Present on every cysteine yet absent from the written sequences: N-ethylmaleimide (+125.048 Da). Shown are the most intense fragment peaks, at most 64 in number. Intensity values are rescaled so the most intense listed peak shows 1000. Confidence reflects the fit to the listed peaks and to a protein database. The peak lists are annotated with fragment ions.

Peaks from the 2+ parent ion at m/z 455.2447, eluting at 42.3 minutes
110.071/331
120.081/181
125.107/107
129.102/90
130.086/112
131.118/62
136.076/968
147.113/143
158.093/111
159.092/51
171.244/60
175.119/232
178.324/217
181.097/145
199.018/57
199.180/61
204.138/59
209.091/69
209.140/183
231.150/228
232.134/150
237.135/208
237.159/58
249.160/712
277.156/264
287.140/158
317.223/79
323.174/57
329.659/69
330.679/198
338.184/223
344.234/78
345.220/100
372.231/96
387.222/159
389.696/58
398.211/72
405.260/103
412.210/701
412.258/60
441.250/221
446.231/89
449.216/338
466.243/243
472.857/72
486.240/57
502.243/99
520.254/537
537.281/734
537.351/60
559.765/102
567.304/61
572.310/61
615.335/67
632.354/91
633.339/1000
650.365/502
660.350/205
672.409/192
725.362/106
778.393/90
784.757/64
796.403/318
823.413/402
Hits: not identified
Neutral mass: 908.475 Da

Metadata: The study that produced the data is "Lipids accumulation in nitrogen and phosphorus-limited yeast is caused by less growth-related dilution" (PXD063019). Organisms in this study: Yarrowia lipolytica and Rhodotorula toruloides. The sample: strain: IFO0880; material: cells; method: label-free data-dependent acquisition, Orbitrap Fusion Lumos. The sample was digested using trypsin. Peptide fragmentation: HCD.